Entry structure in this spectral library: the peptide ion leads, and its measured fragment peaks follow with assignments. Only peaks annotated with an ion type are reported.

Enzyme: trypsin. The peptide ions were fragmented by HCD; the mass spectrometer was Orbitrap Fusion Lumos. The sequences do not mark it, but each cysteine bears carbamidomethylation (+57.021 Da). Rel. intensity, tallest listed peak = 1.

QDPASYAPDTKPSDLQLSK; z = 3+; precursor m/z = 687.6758
[216.097,0.418] (a2),
[226.082,0.210] (b2-H2O),
[227.065,0.245] (b2-NH3),
[234.144,0.157] (y2),
[238.118,0.215] (int. PAS-H2O),
[244.093,0.469] (b2),
[256.128,0.150] (int. PAS),
[324.119,0.224] (b3-NH3),
[490.229,0.238] (int. PASYA),
[539.284,0.138] (int. PDTKP),
[588.369,0.247] (y5),
[606.646,0.243] (y17+++),
[606.981,0.341] (y17+++ M+1),
[664.855,0.318] (y12++),
[681.672,0.229] (precursor-H2O+++),
[682.006,0.409] (precursor-NH3+++),
[700.380,0.485] (y13++),
[715.304,0.191] (b7-H2O),
[781.905,0.134] (y14++),
[782.407,0.145] (y14++ M+1),
[825.422,0.312] (y15++),
[860.942,0.143] (y16++),
[861.440,0.204] (y16++ M+1),
[887.481,1.000] (y8),
[909.465,0.532] (y17++),
[1328.699,0.398] (y12)
Estimated probability: 99%

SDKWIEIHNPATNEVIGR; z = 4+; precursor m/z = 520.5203
[159.091,0.084] (imm. W),
[175.118,0.145] (y1),
[203.065,0.047] (b2),
[215.113,0.055] (y2-NH3),
[232.140,0.302] (y2),
[345.224,1.000] (y3),
[444.292,0.369] (y4),
[505.255,0.081] (b8++),
[562.279,0.270] (b9++),
[573.334,0.118] (y5),
[646.326,0.112] (b11++),
[646.827,0.112] (b11++ M+1),
[687.373,0.057] (y6),
[687.842,0.076] (b12-H2O++),
[759.365,0.063] (b6),
[818.388,0.079] (b14++),
[818.893,0.123] (b14++ M+1),
[1123.553,0.072] (b9)
Estimated probability: 99%